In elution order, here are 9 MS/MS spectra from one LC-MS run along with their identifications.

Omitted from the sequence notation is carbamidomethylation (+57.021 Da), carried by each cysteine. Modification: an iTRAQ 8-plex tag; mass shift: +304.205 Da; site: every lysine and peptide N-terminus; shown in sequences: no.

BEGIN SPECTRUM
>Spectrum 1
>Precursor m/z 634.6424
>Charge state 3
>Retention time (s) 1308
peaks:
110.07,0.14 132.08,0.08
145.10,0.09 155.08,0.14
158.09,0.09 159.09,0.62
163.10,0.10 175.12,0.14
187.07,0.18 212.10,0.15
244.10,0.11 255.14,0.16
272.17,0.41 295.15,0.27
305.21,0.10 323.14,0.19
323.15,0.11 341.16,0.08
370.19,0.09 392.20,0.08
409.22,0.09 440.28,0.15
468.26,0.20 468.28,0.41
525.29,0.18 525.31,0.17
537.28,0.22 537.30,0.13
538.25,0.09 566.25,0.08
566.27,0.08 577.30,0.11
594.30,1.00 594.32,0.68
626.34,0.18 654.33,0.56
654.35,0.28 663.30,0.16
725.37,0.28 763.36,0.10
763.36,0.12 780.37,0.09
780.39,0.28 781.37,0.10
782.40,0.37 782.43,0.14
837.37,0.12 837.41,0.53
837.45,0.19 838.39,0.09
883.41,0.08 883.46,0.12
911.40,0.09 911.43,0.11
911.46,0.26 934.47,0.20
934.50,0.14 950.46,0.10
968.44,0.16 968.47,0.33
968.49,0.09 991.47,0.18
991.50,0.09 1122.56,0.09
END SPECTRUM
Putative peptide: YGEAGEGPGWGGAHPR
Confidence: 99%
Runners-up: none
Peak annotations:
- immonium H, 110.07
- int(GP), 155.08
- immonium W, 159.09
- y1, 175.12
- int(GE), 187.07
- int(GPG), 212.10
- y2-17, 255.14
- y2, 272.17
- int(GGAH), 323.14
- int(PGW), 341.16
- y3-17, 392.20
- y3, 409.22
- a1, 440.28
- b1, 468.28
- b2, 525.29
- y5, 537.28
- y6, 594.30
- a3, 626.34
- b3, 654.33
- b4, 725.37
- y7-17, 763.36
- y7, 780.39
- b5, 782.40
- y8, 837.41
- b6, 911.43
- y9, 934.47
- b7-18, 950.46
- b7, 968.47
- y10, 991.50

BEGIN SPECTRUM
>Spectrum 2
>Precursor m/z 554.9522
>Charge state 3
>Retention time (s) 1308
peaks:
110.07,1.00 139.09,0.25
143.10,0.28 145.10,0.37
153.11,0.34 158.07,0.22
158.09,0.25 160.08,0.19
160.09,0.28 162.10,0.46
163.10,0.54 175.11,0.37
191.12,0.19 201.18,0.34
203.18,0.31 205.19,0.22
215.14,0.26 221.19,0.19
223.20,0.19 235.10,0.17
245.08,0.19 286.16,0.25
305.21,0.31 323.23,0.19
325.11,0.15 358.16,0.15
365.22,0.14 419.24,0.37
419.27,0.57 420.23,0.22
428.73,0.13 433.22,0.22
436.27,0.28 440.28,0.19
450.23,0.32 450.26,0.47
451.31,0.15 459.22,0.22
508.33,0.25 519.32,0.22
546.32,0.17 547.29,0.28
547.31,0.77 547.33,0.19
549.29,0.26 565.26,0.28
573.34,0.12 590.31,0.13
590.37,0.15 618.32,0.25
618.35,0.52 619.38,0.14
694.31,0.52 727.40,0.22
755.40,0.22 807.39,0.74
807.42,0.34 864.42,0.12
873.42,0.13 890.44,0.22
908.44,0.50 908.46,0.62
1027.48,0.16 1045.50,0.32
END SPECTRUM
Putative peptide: NQAHTLEDFQR
Confidence: 99%
Runners-up: none
Peak annotations:
- immonium H, 110.07
- y1-17, 158.09
- y1, 175.11
- b5^2, 428.73
- y3-17, 433.22
- a2, 519.32
- b2, 547.31
- y4, 565.26
- b3, 618.35
- y5, 694.31
- b4, 755.40
- y6, 807.39
- y7-18, 890.44
- y7, 908.44
- y8-18, 1027.48
- y8, 1045.50

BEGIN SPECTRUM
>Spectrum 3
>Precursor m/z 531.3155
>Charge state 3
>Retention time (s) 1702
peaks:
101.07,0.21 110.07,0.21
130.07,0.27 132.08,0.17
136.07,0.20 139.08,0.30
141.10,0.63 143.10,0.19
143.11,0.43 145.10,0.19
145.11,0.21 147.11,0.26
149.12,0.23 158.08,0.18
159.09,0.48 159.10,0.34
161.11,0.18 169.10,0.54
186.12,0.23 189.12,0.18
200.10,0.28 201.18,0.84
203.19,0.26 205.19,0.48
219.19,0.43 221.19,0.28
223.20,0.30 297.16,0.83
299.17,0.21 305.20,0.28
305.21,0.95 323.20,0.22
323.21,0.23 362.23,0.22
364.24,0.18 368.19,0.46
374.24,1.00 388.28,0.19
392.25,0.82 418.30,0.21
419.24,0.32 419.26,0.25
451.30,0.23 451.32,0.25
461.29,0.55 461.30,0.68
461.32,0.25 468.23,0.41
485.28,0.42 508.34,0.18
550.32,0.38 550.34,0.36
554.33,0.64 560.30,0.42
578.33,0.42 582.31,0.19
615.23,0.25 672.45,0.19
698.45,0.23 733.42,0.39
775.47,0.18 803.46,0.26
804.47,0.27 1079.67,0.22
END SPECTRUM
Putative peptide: SWPKPAQAV
Confidence: 90%
Runners-up: none
Peak annotations:
- immonium Q, 101.07
- immonium W, 159.09
- y2, 189.12
- b1, 392.25
- a2, 550.34
- b4^2, 554.33
- b2, 578.33

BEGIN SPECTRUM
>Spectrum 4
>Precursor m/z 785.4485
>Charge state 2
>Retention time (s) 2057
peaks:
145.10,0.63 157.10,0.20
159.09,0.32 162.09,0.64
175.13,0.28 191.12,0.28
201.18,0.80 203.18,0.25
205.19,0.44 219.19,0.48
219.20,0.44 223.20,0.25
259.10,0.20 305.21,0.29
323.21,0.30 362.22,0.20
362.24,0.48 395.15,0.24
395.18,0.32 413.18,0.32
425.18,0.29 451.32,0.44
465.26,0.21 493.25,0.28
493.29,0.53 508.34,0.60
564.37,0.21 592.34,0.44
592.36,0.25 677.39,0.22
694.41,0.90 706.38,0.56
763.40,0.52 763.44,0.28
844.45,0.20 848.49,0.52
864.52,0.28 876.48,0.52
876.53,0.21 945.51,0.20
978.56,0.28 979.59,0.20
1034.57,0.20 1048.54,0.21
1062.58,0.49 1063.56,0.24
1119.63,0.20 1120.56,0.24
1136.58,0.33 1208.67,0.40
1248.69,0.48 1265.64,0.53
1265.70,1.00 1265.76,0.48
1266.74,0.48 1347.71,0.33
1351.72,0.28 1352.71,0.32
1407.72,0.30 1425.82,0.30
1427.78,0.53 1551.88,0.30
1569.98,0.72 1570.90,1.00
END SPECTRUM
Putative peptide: GMVNGLWGK
Confidence: 99%
Runners-up: none
Peak annotations:
- b1, 362.24
- y1, 451.32
- y2, 508.34
- b3, 592.34
- y3-17, 677.39
- y3, 694.41
- b4, 706.38
- b5, 763.40
- a6, 848.49
- y5, 864.52
- b6, 876.48
- y6, 978.56
- a7, 1034.57
- b7, 1062.58
- y8, 1208.67

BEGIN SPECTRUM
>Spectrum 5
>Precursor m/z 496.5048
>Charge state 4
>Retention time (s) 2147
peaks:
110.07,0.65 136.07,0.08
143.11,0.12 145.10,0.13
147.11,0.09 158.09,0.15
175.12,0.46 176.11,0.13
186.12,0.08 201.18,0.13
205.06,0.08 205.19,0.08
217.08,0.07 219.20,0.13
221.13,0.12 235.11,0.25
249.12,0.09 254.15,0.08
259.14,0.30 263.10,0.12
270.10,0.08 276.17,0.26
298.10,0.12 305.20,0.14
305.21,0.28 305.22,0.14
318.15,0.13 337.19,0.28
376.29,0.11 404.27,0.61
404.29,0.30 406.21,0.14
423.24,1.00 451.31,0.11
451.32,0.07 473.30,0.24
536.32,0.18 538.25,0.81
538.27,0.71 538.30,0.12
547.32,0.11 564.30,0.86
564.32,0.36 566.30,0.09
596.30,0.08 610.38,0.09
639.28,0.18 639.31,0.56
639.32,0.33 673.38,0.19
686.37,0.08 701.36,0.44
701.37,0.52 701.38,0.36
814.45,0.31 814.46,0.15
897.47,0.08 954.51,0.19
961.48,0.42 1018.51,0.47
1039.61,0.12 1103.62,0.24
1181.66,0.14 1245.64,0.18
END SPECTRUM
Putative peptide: VCHLM(ox)GINVTDFTR
Confidence: 99%
Runners-up: none
Peak annotations:
- immonium H, 110.07
- y1-17, 158.09
- y1, 175.12
- int(M(ox)G), 205.06
- int(TD), 217.08
- int(FT-28), 221.13
- int(DF-28), 235.11
- int(FT), 249.12
- y2-17, 259.14
- int(DF), 263.10
- int(CH-28), 270.10
- y2, 276.17
- int(CH), 298.10
- tag ion, 305.21
- int(LM(ox)G), 318.15
- a1, 376.29
- b1, 404.27
- y3-17, 406.21
- y3, 423.24
- a2, 536.32
- y4, 538.27
- b2, 564.30
- b7^2, 566.30
- y5, 639.31
- a3, 673.38
- y12-18^2, 701.36
- b3, 701.37
- b4, 814.46
- b6-64, 954.51
- b5, 961.48
- b6, 1018.51
- b8, 1245.64

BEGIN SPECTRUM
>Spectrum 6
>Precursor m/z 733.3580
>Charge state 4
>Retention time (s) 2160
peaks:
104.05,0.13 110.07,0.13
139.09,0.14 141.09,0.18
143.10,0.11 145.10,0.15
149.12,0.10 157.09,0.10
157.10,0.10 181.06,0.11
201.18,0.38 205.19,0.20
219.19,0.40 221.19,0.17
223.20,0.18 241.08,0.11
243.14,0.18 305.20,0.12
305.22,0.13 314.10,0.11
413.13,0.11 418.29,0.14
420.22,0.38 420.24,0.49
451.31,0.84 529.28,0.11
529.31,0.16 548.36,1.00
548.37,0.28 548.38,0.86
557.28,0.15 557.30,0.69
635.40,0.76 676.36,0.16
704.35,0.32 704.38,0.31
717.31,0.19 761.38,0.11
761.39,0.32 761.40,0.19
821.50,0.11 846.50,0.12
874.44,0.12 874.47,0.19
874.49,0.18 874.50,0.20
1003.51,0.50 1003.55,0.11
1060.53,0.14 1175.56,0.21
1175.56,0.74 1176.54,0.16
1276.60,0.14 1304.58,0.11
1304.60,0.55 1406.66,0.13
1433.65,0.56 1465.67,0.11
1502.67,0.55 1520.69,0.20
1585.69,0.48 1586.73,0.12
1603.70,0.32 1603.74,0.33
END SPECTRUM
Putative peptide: DHFGLEGDEESTMLEDSVSPK
Confidence: 99%
Runners-up: none
Peak annotations:
- immonium M, 104.05
- immonium H, 110.07
- int(LE), 243.14
- b1, 420.24
- y1, 451.31
- a2, 529.31
- y2, 548.37
- b2, 557.30
- y3, 635.40
- a3, 676.36
- b3, 704.35
- b4, 761.39
- y5, 821.50
- b5, 874.47
- b6, 1003.51
- b7, 1060.53
- b8, 1175.56
- b9, 1304.60
- b10, 1433.65
- b11-18, 1502.67
- b11, 1520.69
- b12-18, 1603.74

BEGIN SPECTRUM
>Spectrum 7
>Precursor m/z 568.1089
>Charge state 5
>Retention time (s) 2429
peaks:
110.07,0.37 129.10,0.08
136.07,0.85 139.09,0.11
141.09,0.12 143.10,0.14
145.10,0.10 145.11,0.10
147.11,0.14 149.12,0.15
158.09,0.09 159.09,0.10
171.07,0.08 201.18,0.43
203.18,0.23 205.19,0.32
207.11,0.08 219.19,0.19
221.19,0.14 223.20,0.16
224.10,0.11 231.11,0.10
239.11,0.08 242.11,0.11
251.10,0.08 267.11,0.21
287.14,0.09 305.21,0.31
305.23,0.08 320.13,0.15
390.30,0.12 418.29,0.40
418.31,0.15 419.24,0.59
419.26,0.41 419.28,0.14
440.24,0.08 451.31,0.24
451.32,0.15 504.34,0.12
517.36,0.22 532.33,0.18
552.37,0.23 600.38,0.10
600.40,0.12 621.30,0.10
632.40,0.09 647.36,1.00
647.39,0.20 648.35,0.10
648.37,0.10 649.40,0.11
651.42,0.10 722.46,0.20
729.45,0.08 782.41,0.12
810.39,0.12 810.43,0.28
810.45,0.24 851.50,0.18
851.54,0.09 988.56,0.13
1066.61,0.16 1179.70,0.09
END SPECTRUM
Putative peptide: LVTEMGTYATQSALSSSRPTK
Confidence: 90%
Runners-up: none
Peak annotations:
- immonium Y, 136.07
- int(QSA), 287.14
- a1, 390.30
- b1, 418.29
- y1, 451.32
- b2, 517.36
- y2, 552.37
- b3-18, 600.40
- y3-17, 632.40
- b4-18, 729.45
- y13-18^2, 810.45
- y7, 1066.61
- y8, 1179.70

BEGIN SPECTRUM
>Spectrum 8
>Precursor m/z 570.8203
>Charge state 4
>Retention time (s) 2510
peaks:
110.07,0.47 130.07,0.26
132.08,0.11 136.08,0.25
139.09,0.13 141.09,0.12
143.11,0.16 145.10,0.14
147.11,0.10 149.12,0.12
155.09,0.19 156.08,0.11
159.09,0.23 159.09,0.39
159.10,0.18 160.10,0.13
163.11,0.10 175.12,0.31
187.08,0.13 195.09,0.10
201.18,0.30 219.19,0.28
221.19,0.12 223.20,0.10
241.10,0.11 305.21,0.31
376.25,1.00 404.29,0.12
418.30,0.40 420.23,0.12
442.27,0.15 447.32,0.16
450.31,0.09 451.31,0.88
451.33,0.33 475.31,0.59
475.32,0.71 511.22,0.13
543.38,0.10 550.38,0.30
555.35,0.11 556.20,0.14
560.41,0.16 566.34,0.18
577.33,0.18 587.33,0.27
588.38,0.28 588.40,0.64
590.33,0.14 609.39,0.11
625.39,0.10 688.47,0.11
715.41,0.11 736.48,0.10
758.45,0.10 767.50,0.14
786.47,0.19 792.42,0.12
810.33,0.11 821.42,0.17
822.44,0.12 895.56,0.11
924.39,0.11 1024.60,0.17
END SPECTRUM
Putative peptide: HVLLQEEVAELQGQVQR
Confidence: 90%
Runners-up: none
Peak annotations:
- immonium H, 110.07
- y1, 175.12
- tag ion, 305.21
- b1, 442.27
- b7^2, 577.33
- y5, 587.33
- b4, 767.50
- b5, 895.56
- b6, 1024.60

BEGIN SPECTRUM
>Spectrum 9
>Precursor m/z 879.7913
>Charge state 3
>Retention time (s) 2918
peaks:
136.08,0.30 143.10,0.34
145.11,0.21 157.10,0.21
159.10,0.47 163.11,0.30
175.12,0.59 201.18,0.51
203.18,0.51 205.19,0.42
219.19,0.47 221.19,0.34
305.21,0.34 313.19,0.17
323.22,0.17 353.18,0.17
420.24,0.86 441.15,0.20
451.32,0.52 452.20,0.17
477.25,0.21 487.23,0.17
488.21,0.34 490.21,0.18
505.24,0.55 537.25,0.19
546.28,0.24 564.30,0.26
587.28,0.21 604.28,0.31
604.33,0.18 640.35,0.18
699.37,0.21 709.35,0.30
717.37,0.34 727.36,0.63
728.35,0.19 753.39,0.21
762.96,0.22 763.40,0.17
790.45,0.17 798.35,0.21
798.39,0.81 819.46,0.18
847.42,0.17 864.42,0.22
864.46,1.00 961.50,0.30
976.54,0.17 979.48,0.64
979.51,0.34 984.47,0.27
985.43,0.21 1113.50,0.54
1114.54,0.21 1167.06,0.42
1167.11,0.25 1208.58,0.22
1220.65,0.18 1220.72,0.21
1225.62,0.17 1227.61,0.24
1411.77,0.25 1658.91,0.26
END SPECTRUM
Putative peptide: DGSYAWEIKDFLVSQDR
Confidence: 99%
Runners-up: none
Peak annotations:
- y1, 175.12
- b1, 420.24
- b2, 477.25
- y4-18, 487.23
- y4-17, 488.21
- y4, 505.24
- b3-18, 546.28
- b3, 564.30
- y5-17, 587.28
- y6-18, 699.37
- b4-18, 709.35
- b4, 727.36
- b5, 798.39
- y7-17, 847.42
- y7, 864.46
- y8, 979.48
- b6, 984.47
- b7, 1113.50
- b8-18, 1208.58
- y9, 1411.77
- b9, 1658.91

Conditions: In terms of species, the sample is from Felis catus. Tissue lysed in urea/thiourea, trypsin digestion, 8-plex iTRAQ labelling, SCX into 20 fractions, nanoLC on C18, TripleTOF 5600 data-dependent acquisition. Sample conditions: time: 7 days post-infection. The protease used was trypsin. The mass spectrometer was TripleTOF 5600.